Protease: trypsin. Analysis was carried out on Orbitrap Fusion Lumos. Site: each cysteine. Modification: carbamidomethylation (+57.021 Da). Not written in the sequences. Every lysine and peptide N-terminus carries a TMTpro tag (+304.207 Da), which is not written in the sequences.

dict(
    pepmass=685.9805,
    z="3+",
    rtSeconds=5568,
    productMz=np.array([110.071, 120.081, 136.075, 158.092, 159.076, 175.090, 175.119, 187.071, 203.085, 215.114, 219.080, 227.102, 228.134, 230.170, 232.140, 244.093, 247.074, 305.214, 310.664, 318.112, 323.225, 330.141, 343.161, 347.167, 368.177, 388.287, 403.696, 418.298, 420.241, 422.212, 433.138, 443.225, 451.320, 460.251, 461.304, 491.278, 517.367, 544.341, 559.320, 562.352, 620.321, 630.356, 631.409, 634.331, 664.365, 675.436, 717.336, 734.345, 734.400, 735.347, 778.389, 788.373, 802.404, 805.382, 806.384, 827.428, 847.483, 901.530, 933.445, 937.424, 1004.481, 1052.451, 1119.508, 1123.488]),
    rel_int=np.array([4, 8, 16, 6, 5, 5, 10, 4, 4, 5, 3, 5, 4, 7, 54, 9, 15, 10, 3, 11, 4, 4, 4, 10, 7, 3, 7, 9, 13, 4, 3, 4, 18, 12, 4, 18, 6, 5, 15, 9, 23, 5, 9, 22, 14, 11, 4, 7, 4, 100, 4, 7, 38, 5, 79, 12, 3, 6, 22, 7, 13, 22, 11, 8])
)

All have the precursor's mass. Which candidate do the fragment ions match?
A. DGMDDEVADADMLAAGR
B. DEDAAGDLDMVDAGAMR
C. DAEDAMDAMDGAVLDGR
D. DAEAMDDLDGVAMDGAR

Candidate C, DAEDAMDAMDGAVLDGR.

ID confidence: 0.99
Annotation: 158.092 (y1-NH3) | 159.076 (internal DA-CO) | 175.090 (internal AM-CO) | 175.119 (y1) | 187.071 (internal DA) | 203.085 (internal AM) | 215.114 (y2-NH3) | 219.080 (internal MD-CO) | 228.134 (internal GAV) | 232.140 (y2) | 244.093 (internal DGA) | 247.074 (internal MD) | 305.214 (whole tag) | 318.112 (internal DAM) | 330.141 (y3-NH3) | 343.161 (internal DGAV) | 347.167 (y3) | 420.241 (b1) | 433.138 (internal DAMD) | 443.225 (y4-NH3) | 460.251 (y4) | 491.278 (b2) | 559.320 (y5) | 620.321 (b3) | 630.356 (y6) | 717.336 (b4-H2O) | 735.347 (b4) | 778.389 (a5) | 788.373 (b5-H2O) | 802.404 (y8) | 806.384 (b5) | 933.445 (y9) | 937.424 (b6) | 1004.481 (y10) | 1052.451 (b7) | 1119.508 (y11) | 1123.488 (b8)